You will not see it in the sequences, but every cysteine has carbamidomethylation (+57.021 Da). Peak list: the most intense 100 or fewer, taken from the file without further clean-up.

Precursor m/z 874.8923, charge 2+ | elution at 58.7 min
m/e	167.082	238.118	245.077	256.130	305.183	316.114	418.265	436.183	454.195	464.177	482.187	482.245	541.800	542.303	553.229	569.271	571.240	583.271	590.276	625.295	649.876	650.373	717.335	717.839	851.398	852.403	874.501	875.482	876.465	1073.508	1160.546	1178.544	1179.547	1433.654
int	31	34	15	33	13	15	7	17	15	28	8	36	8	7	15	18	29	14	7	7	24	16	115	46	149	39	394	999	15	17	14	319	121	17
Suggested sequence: EDAPSAPTEPNASPAHAS
Match probability: 0.90
Molecular formula: C72H109N21O30
Theoretical neutral mass: 1747.7649 Da
Cleavages seen: 7 of 17
From protein: Uncharacterized protein (PP_0695, Q88Q03)
Organism: Pseudomonas putida
Observed mass: 1747.770 Da
Order not shown by the fragments: E1-D2, P4-S5, P7-E9, P10-A12, P14-S18
Ions assigned:
* 238.118 = int. APS-H2O
* 245.077 = b2
* 256.130 = int. APS
* 316.114 = b3
* 482.187 = b5-H2O
* 482.245 = y5
* 553.229 = b6-H2O
* 569.271 = y6
* 571.240 = b6
* 583.271 = int. PSAPTE
* 625.295 = y13^2+
* 717.335 = y15^2+
* 717.839 = y15^2+ 13C
* 851.398 = y9
* 852.403 = y9 13C
* 1160.546 = y12-H2O
* 1178.544 = y12
* 1179.547 = y12 13C
* 1433.654 = y15

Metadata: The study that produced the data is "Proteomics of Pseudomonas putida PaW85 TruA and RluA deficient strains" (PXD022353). organism=Pseudomonas putida KT2440. Conditions of this sample: strain: PaW85 (KT2440 isogenic); material: whole cells; genotype: truA deletion; medium: M9 glucose + casamino acids; time: mid-log phase. Proteolytic enzyme: trypsin. Source instrument: LTQ Orbitrap XL.